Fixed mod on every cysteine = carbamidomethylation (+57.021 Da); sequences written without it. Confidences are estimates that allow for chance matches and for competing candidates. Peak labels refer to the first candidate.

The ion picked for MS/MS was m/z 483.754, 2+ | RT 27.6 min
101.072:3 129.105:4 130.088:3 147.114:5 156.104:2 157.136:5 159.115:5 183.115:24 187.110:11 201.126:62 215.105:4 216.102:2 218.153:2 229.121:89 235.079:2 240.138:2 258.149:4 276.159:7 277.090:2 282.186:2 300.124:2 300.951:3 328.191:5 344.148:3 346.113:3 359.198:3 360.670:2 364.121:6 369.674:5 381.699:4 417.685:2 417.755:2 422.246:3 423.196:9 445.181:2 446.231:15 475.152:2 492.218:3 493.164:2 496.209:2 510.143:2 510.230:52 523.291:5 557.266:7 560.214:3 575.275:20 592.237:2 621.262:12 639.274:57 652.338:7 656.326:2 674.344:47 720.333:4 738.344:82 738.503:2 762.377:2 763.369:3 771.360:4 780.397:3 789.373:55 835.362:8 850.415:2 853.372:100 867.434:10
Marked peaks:
147.114	y1
218.153	y2
422.246	y4
523.291	y5
652.338	y6
780.397	y7
867.434	y8
187.110	b2
129.105	y1-H2O
130.088	y1-NH3
201.126	y2-NH3
763.369	y7-NH3
381.699	y7-H2O^2
850.415	y8-NH3
159.115	a2
101.072	Q immonium
Best candidate: VSQETGFAK
ID confidence: 0.99
Close rivals: n/a
Mods: none
Explained intensity: 16%
Taxon: Carnobacterium maltaromaticum
Another precursor seems to contribute: IDVESM(ox)EK (2+), giving b2 229.121, y2 276.159, b3 328.191, y3 423.196, y4 510.230, y5 639.274, y6 738.344, y7 853.372

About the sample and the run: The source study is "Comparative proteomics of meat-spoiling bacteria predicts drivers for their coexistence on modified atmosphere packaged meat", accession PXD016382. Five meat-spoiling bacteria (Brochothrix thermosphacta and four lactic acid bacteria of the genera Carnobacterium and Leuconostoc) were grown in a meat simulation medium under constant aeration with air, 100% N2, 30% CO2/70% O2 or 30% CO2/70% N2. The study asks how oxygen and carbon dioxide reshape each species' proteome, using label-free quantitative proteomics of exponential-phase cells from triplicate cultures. Recorded for this sample: material: bacterial cells; medium: meat simulation medium; time: exponential growth phase. The digest was prepared with trypsin. Data were collected with HCD fragmentation on Q Exactive HF-X.